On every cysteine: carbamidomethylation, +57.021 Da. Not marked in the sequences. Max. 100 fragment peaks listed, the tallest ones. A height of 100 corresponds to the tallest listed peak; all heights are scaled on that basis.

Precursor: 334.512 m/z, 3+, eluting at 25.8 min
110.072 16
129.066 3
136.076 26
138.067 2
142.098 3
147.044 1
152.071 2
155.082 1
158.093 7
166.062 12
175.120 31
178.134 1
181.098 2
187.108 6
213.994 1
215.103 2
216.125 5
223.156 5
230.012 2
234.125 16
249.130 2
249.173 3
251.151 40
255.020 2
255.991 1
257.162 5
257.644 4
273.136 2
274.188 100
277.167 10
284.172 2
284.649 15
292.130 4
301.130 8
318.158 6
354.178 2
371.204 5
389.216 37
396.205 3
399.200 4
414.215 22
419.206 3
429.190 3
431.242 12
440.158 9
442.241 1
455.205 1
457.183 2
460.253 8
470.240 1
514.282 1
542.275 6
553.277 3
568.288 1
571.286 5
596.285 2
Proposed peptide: IHYQADVR
Posterior probability: 99%
Explained intensity: 72%
Source protein: C-Jun-amino-terminal kinase-interacting protein 1 (MAPK8IP1, Q9UQF2)
Location: 267-274
What each peak is: {"274.188": "y_2", "251.151": "b_2", "389.216": "y_3", "175.120": "y_1", "136.076": "immonium Y", "414.215": "b_3", "110.072": "immonium H", "301.130": "internal-HY", "460.253": "y_4", "158.093": "y_1-NH3", "542.275": "b_4", "187.108": "internal-DV-CO", "371.204": "y_3-H2O", "223.156": "a_2", "257.162": "y_2-NH3", "571.286": "y_5-NH3", "292.130": "internal-YQ", "396.205": "b_3-H2O", "429.190": "internal-HYQ", "273.136": "internal-HY-CO", "596.285": "b_5-NH3", "215.103": "internal-DV", "442.241": "y_4-H2O", "514.282": "a_4"}

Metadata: The sample comes from Homo sapiens. Protease: trypsin. Fragmentation used: HCD.